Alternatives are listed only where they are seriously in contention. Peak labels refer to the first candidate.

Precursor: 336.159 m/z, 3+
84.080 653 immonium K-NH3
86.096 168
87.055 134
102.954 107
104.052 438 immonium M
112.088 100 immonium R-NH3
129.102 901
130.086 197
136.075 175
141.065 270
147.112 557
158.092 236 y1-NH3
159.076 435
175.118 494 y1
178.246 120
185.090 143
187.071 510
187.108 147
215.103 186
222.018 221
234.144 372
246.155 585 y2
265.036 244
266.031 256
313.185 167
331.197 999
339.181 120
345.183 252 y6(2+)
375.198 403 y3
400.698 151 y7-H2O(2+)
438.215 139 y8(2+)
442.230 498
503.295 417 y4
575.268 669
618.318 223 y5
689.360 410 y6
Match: MGEADKEAR (firm, 99%)
Mods: none
Residues the ladder does not order: G2-E3

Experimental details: Sample details: organism: Saccharomyces cerevisiae. Digestion of the proteins employed trypsin. These are HCD spectra.